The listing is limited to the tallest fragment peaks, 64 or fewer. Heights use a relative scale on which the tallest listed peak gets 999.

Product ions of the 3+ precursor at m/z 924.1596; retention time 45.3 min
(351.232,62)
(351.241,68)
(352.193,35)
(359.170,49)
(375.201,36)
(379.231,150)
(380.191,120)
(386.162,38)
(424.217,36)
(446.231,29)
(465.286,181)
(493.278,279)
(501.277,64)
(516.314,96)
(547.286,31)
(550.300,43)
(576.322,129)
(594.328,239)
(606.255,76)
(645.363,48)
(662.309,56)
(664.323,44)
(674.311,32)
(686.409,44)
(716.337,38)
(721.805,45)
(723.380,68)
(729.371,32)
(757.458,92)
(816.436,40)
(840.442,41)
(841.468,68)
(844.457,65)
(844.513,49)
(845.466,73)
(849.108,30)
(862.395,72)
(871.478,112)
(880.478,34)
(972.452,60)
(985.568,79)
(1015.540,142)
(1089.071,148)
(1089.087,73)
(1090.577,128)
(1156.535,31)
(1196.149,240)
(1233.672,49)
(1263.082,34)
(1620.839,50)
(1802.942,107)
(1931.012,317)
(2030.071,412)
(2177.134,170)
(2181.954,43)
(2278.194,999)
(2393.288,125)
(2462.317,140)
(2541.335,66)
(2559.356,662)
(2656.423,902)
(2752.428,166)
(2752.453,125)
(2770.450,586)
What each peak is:
PPAL internal	379.231
b5	380.191
b6	493.278
b7-H2O	576.322
b7	594.328
y5-NH3	645.363
b8-H2O	723.380
y16^2	844.457
y19^2	1015.540
y20^2	1089.071
y22^2	1196.149
y18	1931.012
y19	2030.071
y20	2177.134
y21	2278.194
y23	2462.317
y24-H2O	2541.335
y24	2559.356
y25	2656.423
p	2770.450
Best hit: GGPPALTFVENPDILATLSASGPHRPR (prob. 0.90)
Elemental formula: C123H196N36O37; Monoisotopic mass: 2769.4562 Da; Mass error: +0.3 ppm; Intensity explained: 68%; Bond coverage: 9 of 26; Protein's organism: Caulobacter vibrioides; Neutral mass: 2769.457 Da
Looks chimeric with: VQFATDAELDAAVQVAAK, 2+, precursor 923.98. Ions: b3 375.201, y5 516.314, b5 547.286, y8 757.458, b8 862.395, y10 985.568

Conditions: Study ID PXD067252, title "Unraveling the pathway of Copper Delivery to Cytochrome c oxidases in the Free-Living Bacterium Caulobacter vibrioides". organism=Caulobacter vibrioides NA1000. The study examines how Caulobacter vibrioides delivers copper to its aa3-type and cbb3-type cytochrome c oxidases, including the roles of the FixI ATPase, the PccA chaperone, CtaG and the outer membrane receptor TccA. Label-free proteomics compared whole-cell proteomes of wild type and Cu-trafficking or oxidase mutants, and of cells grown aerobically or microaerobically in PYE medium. Experimental condition: strain: NA1000; material: whole cells. enzyme=trypsin. Instrument used: timsTOF Pro.